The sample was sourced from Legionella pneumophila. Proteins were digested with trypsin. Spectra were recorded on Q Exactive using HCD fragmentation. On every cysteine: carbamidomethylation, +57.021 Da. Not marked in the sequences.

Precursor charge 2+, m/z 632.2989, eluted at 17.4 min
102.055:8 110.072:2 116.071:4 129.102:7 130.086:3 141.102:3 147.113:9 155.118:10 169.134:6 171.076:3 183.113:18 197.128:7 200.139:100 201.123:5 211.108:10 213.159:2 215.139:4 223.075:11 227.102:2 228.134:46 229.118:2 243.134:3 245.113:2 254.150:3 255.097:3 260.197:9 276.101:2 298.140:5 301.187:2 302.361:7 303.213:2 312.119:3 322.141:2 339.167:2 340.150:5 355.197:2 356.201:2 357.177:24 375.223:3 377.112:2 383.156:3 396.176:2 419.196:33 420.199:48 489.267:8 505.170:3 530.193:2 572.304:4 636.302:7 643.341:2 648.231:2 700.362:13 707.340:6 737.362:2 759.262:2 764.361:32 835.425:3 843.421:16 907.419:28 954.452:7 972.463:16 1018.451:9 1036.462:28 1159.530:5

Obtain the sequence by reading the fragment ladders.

The precursor m/z of 632.2989 at charge 2+ translates to a neutral mass of 1262.583 Da.

Reading from the C-terminal end, the y series starts at water plus a proton (19.018):
y1 147.113: +128.095 = K
y2 260.197: +113.084 = L/I
y3 375.223: +115.026 = D
y4 489.267: +114.044 = N
y5 636.302: +147.035 = M(+15.99)
y6 707.340: +71.038 = A
y7 764.361: +57.021 = G
y8 907.419: +143.058 = E(+14.02)
y9 1036.462: +129.043 = E
Last y ion to MH+: 227.13 = maybe A + R, or L/I + N, or Q + V; order not shown

From a start of one proton (1.007), the b ions read from the N-terminal end:
b2 228.134: +227.127 = maybe A + R, or L/I + N, or Q + V; order not shown
b3 357.177: +129.043 = E

These singly charged ions give only part of the sequence: [gap 227.127]EE[+14.0157]GAM[+15.9949]NDLK. Any L could be I.

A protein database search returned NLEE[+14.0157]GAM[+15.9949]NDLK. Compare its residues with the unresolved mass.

227.127 = NL (calculated 227.127)
Total: 1262.581 Da calculated, 1262.583 Da from the precursor.

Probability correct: 90%
Marked peaks:
147.113 → y1
260.197 → y2
375.223 → y3
489.267 → y4
636.302 → y5
707.340 → y6
764.361 → y7
907.419 → y8
1036.462 → y9
228.134 → b2
357.177 → b3
129.102 → y1-H2O
130.086 → y1-NH3
572.304 → y5-CH4SO
643.341 → y6-CH4SO
700.362 → y7-CH4SO
843.421 → y8-CH4SO
972.463 → y9-CH4SO
1018.451 → y9-H2O
211.108 → b2-NH3
339.167 → b3-H2O
340.150 → b3-NH3
200.139 → a2
201.123 → internal DL-CO
215.139 → internal LE-CO
229.118 → internal DL
243.134 → internal LE
276.101 → internal GAM[+15.9949]
377.112 → internal M[+15.9949]ND
102.055 → immonium E